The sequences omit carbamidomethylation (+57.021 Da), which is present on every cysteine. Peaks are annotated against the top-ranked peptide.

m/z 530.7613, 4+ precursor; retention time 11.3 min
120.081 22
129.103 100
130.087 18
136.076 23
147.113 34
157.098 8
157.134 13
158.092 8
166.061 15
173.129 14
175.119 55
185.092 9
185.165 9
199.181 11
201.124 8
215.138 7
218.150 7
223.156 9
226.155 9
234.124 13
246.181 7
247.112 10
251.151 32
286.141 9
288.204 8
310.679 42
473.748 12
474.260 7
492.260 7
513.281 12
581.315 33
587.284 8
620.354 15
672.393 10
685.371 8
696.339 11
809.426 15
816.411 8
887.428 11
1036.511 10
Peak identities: y1+ +K at 147.113 | y5+ at 620.354 | y5++ at 310.679 | y9+ at 1036.511 | y10++ +H at 587.284 | b2+ +KP at 226.155 | b3++ +S at 157.098 | y1-H2O+ at 129.103 | y1-NH3+ at 130.087 | internal PST at 286.141 | immonium F at 120.081 | immonium Y at 136.076
Candidate: KPSTSGQNFHSDVDYRGPK
P(correct): 0.90
PTMs: none | Elemental formula: C91H138N28O31 | Calculated monoisotopic mass: 2119.0083 Da | Precursor error: +3.7 ppm | Matched intensity: 45% | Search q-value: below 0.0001 | Protein: OTU domain-containing protein 4 (OTUD4, Q01804) | Taxon: Homo sapiens | Precursor neutral mass: 2119.016 Da | Residues whose order the peaks leave open: K1-P2, T4-F9, S11-D14, Y15-P18

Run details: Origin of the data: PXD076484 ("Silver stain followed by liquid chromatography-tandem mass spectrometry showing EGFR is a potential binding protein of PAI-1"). In terms of species, the sample is from Homo sapiens. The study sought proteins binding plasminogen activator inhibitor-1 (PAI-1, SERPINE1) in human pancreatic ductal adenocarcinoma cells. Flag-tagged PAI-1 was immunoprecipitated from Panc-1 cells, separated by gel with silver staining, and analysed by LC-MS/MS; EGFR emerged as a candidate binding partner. The sample: strain: Panc-1; material: pancreatic ductal adenocarcinoma cells; treatment: pull-down with bait Flag-PAI-1; extract: anti-Flag immunoprecipitate. The protease here was trypsin. Instrument: Q Exactive Plus, HCD.